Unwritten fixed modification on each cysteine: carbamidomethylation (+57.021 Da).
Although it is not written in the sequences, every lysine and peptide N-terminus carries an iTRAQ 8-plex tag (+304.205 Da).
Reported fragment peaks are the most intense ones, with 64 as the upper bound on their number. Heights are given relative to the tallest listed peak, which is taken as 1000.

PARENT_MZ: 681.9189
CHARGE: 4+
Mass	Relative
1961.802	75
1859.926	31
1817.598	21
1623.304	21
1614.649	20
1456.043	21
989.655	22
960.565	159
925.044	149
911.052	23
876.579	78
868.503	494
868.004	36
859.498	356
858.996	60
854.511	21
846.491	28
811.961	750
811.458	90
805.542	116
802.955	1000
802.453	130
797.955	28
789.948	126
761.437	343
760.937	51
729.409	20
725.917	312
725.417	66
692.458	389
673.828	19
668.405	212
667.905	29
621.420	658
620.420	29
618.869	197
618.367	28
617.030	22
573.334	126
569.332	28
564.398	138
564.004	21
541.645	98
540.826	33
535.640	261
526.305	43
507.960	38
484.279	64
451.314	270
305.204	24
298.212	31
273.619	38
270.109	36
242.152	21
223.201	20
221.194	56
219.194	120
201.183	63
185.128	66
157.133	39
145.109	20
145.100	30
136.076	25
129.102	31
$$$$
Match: KLDDGVVDATLLAIAGLK
Match confidence: 0.99
Also possible: nothing close
Modifications: only the fixed ones | Calculated monoisotopic mass: 2723.6565 Da | Precursor mass error: -3.7 ppm | Share of listed intensity explained: 74% | Measured neutral mass: 2723.646 Da | Stretches of unproven order: K1-D4
Ion assignments:
157.13 → internal LA-CO
185.13 → internal LA
242.15 → internal IAG
298.21 → internal LLA
451.31 → y(1)
540.83 → b(4)++
564.40 → y(2)
569.33 → b(5)++
618.87 → b(6)++
621.42 → y(3)
668.41 → b(7)++
692.46 → y(4)
725.92 → b(8)++
761.44 → b(9)++
802.96 → b(10)-H2O++
805.54 → y(5)
811.96 → b(10)++
859.50 → b(11)-H2O++
868.50 → b(11)++
876.58 → y(6)
925.04 → b(12)++
960.57 → b(13)++
989.66 → y(7)

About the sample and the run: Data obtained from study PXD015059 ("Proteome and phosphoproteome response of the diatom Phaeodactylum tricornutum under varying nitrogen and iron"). Species of origin: Phaeodactylum tricornutum. Sample details: material: cells; fraction: fraction 3. Instrument: LTQ Orbitrap Velos.